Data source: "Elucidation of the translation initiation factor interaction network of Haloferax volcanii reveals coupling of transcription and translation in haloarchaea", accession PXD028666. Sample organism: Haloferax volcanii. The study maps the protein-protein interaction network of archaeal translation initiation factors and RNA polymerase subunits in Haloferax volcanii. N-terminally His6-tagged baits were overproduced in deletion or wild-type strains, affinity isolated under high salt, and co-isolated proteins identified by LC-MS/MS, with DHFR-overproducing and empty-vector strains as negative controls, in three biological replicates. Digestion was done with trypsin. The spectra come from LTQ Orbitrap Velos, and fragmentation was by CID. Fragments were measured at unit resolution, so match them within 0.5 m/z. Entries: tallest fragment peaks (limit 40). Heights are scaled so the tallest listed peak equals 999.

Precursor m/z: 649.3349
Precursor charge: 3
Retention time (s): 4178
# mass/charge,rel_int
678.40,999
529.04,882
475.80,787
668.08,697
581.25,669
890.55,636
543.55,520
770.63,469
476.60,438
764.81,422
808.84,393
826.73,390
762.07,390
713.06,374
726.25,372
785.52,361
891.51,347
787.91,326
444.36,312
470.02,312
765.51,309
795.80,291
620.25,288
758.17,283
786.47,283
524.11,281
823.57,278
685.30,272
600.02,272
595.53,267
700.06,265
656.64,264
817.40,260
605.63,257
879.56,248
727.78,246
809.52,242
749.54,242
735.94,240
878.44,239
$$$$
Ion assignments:
y4 444.36
b8 2+ 524.11
y9 2+ 529.04
y5 543.55
b9 2+ 581.25
y6 656.64
b5 678.40
y12 2+ 713.06
y13 2+ 770.63
y7 785.52
b7 890.55
b7 isotope 891.51
Possible identities:
- MFQDRPDRDEIVLVGR, probability 99%
Modifications: none
Elemental formula: C83H136N26O26S
Precursor mass error: -0.6 ppm
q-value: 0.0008
Taxon: Haloferax volcanii
Measured neutral mass: 1944.983 Da
Stretches of unproven order: M1-Q3, P6-D7, L13-R16